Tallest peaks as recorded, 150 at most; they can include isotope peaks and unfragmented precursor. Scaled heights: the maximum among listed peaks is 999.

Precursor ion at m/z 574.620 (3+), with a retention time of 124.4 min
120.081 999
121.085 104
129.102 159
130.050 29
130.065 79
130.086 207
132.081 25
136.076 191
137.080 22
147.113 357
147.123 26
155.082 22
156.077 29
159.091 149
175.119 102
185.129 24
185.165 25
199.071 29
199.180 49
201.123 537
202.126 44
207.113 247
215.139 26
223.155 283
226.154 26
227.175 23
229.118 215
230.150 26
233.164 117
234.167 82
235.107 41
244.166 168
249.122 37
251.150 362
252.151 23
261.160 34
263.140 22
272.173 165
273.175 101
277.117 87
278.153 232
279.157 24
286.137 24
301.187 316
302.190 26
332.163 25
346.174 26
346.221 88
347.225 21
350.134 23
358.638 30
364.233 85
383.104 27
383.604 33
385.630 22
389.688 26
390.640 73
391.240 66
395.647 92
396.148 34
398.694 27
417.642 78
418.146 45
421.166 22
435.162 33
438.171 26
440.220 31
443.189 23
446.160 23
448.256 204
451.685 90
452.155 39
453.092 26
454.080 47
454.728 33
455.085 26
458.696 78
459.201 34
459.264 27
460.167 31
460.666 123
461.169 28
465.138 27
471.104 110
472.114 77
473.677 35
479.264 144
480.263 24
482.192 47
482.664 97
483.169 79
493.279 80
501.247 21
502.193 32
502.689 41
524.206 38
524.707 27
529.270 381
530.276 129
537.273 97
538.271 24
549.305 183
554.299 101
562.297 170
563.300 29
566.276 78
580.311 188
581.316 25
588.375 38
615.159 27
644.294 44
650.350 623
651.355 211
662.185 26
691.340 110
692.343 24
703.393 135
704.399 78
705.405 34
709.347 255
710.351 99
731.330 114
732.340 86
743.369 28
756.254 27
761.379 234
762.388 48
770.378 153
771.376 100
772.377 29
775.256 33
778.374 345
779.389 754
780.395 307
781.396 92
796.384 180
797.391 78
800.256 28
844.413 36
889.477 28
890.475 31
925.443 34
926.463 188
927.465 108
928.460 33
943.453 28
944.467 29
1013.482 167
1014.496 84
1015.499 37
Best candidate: HILDTESFETTFGPK, near certain, 99%
Mods: none; Monoisotopic mass: 1720.8308 Da; Intensity explained: 63%; From protein: Nucleolar GTP-binding protein 2 (GNL2, Q13823); Position in protein: 133-147; Neutral mass: 1720.838 Da; Order not shown by the fragments: H1-I2
Peaks accounted for:
  147.113 y1
  244.166 y2
  301.187 y3
  448.256 y4
  549.305 y5
  650.350 y6
  779.389 y7
  926.463 y8
  1013.482 y9
  251.150 b2
  364.233 b3
  479.264 b4
  580.311 b5
  709.347 b6
  796.384 b7
  398.694 b7^2+
  943.453 b8
  129.102 y1-18
  130.086 y1-17
  226.154 y2-18
  761.379 y7-18
  454.728 y8-18^2+
  346.221 b3-18
  562.297 b5-18
  691.340 b6-18
  346.174 b6-18^2+
  778.374 b7-18
  389.688 b7-18^2+
  925.443 b8-18
  223.155 a2
  155.082 int. GP
  199.180 int. IL-28
  201.123 int. LD-28
  207.113 int. SF-28
  227.175 int. IL
  229.118 int. LD
  235.107 int. SF
  249.122 int. TF
  277.117 int. FE
  120.081 imm. F
  121.085 imm. F isotope
  202.126 int. LD-28 isotope
  252.151 b2 isotope
  302.190 y3 isotope
  347.225 b3-18 isotope
  480.263 b4 isotope
  563.300 b5-18 isotope
  581.316 b5 isotope
  651.355 y6 isotope
  692.343 b6-18 isotope
  710.351 b6 isotope
  762.388 y7-18 isotope
  780.395 y7 isotope
  781.396 y7 2nd isotope
  797.391 b7 isotope
  927.465 y8 isotope
  928.460 y8 2nd isotope

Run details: Sample from Homo sapiens. Sample details: material: peripheral blood mononuclear cell nuclear extract; treatment: none (nuclear proteome); extract: nuclear extract, FASP digest; method: label-free, SAX fractionation; fraction: SAX pH 4. Dissociation method: HCD.